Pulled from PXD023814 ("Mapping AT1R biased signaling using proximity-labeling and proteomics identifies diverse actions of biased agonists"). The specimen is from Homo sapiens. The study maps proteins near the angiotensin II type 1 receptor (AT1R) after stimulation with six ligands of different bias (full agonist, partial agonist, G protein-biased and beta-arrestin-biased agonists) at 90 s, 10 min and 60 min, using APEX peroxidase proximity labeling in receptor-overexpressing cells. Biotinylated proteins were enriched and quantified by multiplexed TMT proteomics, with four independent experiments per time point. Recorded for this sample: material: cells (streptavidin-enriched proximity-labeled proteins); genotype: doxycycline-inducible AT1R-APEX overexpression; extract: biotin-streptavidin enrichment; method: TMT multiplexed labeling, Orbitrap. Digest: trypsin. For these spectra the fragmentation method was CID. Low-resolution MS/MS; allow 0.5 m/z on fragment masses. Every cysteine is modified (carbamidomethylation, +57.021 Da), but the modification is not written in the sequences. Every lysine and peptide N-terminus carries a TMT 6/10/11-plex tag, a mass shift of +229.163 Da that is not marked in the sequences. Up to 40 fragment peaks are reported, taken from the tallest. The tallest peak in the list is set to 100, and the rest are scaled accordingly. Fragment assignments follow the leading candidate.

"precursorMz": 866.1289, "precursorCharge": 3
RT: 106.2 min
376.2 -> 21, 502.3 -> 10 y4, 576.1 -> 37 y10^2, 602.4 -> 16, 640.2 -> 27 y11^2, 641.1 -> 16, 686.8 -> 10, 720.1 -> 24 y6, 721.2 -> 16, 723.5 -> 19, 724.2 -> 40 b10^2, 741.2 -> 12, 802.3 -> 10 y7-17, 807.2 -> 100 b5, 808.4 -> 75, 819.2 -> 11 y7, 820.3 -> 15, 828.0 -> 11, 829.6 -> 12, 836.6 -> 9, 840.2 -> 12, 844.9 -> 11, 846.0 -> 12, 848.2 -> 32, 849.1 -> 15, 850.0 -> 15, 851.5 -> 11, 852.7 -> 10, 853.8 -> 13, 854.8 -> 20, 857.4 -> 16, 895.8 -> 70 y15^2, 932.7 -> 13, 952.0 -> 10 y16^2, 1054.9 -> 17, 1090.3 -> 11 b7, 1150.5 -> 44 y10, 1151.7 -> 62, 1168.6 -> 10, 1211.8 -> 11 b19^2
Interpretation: TEYAIPWLNEPSFVFADVIR - 90%
Elemental formula: C121[13C]4H183N26[15N]O33
Theoretical neutral mass: 2595.3576 Da
Precursor error: +2.8 ppm
Bond coverage: 9 of 19
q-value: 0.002
Protein match: Semaphorin-4D (SEMA4D, Q92854)
Protein's organism: Homo sapiens
Measured neutral mass: 2595.365 Da
Residues the ladder does not order: T1-A4, P6-W7, L8-N9, P11-F13, F15-A16, D17-I19